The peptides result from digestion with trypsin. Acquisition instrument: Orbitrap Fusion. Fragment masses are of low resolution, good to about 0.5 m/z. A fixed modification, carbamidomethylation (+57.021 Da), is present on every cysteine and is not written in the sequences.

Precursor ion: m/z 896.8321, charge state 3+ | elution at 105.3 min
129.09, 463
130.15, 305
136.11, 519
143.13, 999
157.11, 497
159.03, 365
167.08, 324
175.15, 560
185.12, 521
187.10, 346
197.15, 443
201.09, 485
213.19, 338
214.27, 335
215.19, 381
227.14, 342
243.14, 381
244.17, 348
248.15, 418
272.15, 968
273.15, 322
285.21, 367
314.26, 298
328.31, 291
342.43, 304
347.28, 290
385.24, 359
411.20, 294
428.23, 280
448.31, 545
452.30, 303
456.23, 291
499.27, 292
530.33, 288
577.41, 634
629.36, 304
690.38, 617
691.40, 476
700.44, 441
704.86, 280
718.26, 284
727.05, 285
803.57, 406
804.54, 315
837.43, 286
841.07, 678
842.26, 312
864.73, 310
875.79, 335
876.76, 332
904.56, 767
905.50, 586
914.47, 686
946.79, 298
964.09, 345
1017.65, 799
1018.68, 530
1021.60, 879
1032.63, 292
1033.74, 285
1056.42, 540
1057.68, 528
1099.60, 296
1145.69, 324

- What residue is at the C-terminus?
  Lysine (K).

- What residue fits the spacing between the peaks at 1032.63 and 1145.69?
  The gap is 113.06, which matches leucine or isoleucine (L/I), residue mass 113.08.

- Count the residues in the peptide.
  The peptide is 27 residues long.

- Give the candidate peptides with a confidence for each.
  AAELATAAHPVLADGPSVLTLLETVTK
Reliability: confident, 99%

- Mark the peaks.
  b2+	143.13
b3+	272.15
y9+	1017.65
y8+	904.56
y5+	577.41
y6+	690.38
y4+	448.31
y9+ iso1	1018.68
y1-H2O+	129.09
y2+	248.15
y7+	803.57
b4+	385.24
b12+	1145.69
y10-NH3+	1099.60
b11+	1032.63
b5+	456.23
y3+	347.28
a5+	428.23

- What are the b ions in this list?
  b2, b3, b4, b5, b11 and b12.

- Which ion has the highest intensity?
  Identity of m/z 143.13: b2+ - the first 2 residues (AA), charge 1+.

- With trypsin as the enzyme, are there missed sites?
  None were missed.